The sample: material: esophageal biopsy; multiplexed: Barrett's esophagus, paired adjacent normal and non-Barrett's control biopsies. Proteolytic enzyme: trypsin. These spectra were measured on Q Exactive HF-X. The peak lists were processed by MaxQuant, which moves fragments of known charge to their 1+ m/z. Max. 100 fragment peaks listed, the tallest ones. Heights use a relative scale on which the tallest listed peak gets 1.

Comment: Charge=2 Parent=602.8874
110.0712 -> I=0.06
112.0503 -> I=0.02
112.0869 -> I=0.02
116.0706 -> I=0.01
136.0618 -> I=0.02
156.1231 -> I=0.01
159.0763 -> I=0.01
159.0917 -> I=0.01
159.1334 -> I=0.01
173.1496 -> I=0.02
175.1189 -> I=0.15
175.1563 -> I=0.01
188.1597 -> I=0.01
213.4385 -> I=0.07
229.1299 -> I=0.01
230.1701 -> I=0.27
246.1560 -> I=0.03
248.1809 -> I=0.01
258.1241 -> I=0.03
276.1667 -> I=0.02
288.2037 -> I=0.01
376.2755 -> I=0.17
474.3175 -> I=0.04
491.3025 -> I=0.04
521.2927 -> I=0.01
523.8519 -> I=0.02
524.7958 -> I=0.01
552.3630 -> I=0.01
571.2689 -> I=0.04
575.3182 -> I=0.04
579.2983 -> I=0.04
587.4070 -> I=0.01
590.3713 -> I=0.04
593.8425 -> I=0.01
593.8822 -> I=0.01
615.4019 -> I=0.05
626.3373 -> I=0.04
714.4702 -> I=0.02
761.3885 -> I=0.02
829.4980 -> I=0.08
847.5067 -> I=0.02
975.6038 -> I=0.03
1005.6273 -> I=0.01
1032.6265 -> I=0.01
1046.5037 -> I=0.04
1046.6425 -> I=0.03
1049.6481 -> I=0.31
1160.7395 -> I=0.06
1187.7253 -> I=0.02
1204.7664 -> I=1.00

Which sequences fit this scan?
1. TGVK(tmt)VDK(tmt) [very high]

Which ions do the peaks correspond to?
b(2)+ 159.0763, whole tag 230.1701, y(1)+ 376.2755, y(4)++ 474.3175, y(2)+ 491.3025, y(5)++ 523.8519, y(6)++ 552.3630, a(4)+ 587.4070, y(3)+ 590.3713, precursor-H2O++ 593.8822, b(4)+ 615.4019, b(5)+ 714.4702, b(6)+ 829.4980, precursor+ 1204.7664

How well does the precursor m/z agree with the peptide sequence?
Theoretical m/z = 602.8869, thus error = +0.8 ppm.

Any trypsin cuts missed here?
The missed-cleavage count is 1, with no cut after K4.

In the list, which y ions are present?
y1, y2, y3, y4, y5 and y6.

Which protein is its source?
Rho GDP-dissociation inhibitor 2 (ARHGDIB, P52566), residues 132 to 138.